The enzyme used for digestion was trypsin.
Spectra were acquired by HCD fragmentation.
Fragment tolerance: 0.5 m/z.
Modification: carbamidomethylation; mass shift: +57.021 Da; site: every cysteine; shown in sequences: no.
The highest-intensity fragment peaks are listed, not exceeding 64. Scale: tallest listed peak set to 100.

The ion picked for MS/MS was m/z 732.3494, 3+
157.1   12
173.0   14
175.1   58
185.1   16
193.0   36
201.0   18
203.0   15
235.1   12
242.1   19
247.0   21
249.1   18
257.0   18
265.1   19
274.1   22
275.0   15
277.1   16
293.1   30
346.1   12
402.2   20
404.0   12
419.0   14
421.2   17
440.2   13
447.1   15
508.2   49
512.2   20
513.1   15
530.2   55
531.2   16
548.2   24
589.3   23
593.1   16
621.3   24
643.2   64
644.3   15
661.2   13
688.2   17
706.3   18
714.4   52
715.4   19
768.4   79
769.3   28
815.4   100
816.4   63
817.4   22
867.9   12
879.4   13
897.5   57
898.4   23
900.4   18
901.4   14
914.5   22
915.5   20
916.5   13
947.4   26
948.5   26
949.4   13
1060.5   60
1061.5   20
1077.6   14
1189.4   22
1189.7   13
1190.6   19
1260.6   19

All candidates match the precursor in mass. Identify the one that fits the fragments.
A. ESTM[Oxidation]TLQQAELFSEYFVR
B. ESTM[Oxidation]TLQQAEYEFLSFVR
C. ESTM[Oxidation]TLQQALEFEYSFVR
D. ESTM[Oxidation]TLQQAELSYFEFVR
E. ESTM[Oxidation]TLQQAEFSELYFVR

ESTM[Oxidation]TLQQAEYEFLSFVR, choice B. Counting the matched b and y ions gives 10 for A, 12 for B, 8 for C, 9 for D and 9 for E.

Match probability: 0.99
Annotated peaks: 175.1: y1; 274.1: y2; 421.2: y3; 508.2: y4; 621.3: y5; 768.4: y6; 897.5: y7; 1060.5: y8; 1260.6: y10; 815.4: y13++; 714.4: b12++; 447.1: b4-H2O; 548.2: b5-H2O; 661.2: b6-H2O; 769.3: y6 isotope; 898.4: y7 isotope; 1061.5: y8 isotope